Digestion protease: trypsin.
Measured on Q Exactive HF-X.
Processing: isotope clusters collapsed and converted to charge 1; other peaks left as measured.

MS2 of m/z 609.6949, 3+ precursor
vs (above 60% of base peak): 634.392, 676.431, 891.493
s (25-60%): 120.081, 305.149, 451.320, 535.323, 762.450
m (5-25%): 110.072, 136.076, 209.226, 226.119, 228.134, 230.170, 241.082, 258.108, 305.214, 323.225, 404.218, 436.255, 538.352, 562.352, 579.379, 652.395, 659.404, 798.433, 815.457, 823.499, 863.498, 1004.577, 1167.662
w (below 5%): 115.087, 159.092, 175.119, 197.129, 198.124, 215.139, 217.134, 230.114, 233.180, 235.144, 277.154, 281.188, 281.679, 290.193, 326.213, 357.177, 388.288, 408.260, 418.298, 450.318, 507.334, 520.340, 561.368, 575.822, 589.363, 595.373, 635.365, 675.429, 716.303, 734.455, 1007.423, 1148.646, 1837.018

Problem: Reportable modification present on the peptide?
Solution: Yes, modified as follows: a TMTpro tag on the N-terminus and a TMTpro tag on K10.

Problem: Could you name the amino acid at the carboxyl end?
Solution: Lysine, written K.

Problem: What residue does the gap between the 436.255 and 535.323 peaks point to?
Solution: gap=99.068; residue=valine (V); residue mass=99.068

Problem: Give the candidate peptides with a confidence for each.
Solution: {"[TMTpro]-MVVQEIFPQK[TMTpro]": "99%"}

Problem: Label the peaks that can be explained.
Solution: imm(F) 120.081, internal PQ-CO 198.124, internal PQ 226.119, internal VQ 228.134, internal QE-CO 230.114, internal QE 258.108, y2-NH3^2+ 281.679, y2^2+ 290.193, tag ion 305.214, internal VQE 357.177, a1 408.260, b1 436.255, y1 451.320, b2 535.323, y2-H2O 561.368, y2-NH3 562.352, y2 579.379, b3 634.392, y3-NH3 659.404, y3 676.431, a4 734.455, b4 762.450, y4 823.499, a5 863.498, b5 891.493, b6 1004.577

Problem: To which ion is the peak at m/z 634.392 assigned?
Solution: m/z: 634.392 | Ion: b3 | Description: the first 3 residues (MVV), charge 1+

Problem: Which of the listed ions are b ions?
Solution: b1, b2, b3, b4, b5 and b6.

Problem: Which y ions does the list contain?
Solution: y1, y2, y3 and y4.

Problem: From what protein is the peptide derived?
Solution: Endothelin-converting enzyme 2 isoform X1 (ECE2, A0A9F2RB22), residues 410 to 419.